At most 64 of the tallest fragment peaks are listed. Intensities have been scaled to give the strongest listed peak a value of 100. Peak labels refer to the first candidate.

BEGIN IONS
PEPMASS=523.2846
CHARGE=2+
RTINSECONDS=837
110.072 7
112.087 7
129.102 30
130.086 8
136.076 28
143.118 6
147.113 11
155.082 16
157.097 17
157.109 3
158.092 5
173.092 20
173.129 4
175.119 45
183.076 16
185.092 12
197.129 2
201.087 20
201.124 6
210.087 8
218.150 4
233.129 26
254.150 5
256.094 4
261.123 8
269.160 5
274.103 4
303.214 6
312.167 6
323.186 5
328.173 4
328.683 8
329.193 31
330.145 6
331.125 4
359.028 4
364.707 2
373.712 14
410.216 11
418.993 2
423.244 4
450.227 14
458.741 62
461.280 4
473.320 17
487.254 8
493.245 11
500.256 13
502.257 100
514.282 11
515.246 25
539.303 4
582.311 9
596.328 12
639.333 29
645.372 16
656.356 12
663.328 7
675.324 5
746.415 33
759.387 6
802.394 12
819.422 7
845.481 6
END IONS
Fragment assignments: {"y1": 175.12, "y2": 303.21, "y4": 473.32, "y5": 645.37, "y5++": 323.19, "y6": 746.42, "y6++": 373.71, "y7": 845.48, "y7++": 423.24, "b2": 201.09, "y1-H2O": 157.11, "y1-NH3": 158.09, "y6-H2O++": 364.71, "b2-H2O": 183.08, "a2": 173.09, "precursor-H2O++": 514.28, "int TD[+57.0215]G": 331.13, "Imm-R-NH3": 112.09}
Peptide: EAVTD[+57.0215]GLKR
Estimated probability: 75%
Precursor neutral mass: 1044.555 Da

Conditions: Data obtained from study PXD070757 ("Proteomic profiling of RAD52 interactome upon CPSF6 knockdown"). Organism(s): Homo sapiens. Conditions of this sample: strain: HEK293T; material: cells; genotype: control shRNA; treatment: RAD52-FLAG bait; extract: anti-FLAG immunoprecipitation. The enzyme used for digestion was trypsin. Instrument: Q Exactive, HCD.